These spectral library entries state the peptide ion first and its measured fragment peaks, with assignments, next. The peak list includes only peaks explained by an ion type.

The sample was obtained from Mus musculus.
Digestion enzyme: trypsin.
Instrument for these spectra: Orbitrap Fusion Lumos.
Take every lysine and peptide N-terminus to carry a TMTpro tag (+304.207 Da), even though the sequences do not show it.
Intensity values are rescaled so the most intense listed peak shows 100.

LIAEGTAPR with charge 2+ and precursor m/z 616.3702
175.119	47% <y1>
255.145	71% <y2-NH3>
272.172	28% <y2>
305.214	92% <whole tag>
326.182	11% <y3-NH3>
343.208	12% <y3>
390.304	28% <a1>
418.298	69% <b1>
501.278	100% <y5>
531.382	34% <b2>
602.419	32% <b3>
701.356	34% <y7>
731.461	29% <b4>
788.484	12% <b5>
814.441	47% <y8>
889.530	24% <b6>
942.557	14% <b7-H2O>
960.566	22% <b7>
Match probability: 99%

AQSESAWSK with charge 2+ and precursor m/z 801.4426
305.214	99% <whole tag>
348.257	27% <a1>
376.252	100% <b1>
451.320	99% <y1>
476.319	11% <a2>
504.310	48% <b2>
538.352	59% <y2>
591.342	26% <b3>
720.386	35% <b4>
724.432	51% <y3>
795.470	13% <y4>
807.417	46% <b5>
850.459	16% <a6>
860.443	17% <b6-H2O>
878.453	47% <b6>
882.497	27% <y5>
1064.530	19% <b7>
Match probability: 99%

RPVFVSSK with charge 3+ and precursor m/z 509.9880
120.081	40% <Imm-F>
305.214	50% <whole tag>
451.319	100% <y1>
461.315	17% <b1>
538.351	30% <y2>
541.341	39% <b2-NH3>
625.382	68% <y3>
640.408	55% <b3-NH3>
724.450	25% <y4>
776.508	15% <a4>
787.475	34% <b4-NH3>
804.501	20% <b4>
871.517	12% <y5>
990.598	12% <b6>
1049.636	18% <y7-H2O>
1067.638	20% <y7>
1077.633	12% <b7>
Match probability: 99%

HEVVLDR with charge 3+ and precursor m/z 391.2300
110.071	27% <Imm-H>
111.073	2% <Imm-H isotope>
112.087	2% <Imm-R-NH3>
158.092	7% <y1-NH3>
175.119	43% <y1>
185.165	5% <int. VL-CO>
201.123	8% <int. EV-CO>
211.107	1% <int. EV-H2O>
213.159	2% <int. VL>
229.118	7% <int. EV>
273.119	15% <y2-NH3>
290.146	7% <y2>
305.214	27% <whole tag>
310.176	1% <int. EVV-H2O>
328.186	3% <int. EVV>
386.203	10% <y3-NH3>
403.229	21% <y3>
414.278	100% <a1>
441.270	2% <int. EVVL>
442.273	86% <b1>
485.271	3% <y4-NH3>
502.297	34% <y4>
543.320	10% <a2>
571.315	35% <b2>
601.365	17% <y5>
670.383	5% <b3>
712.398	4% <y6-H2O>
730.408	12% <y6>
Match probability: 99%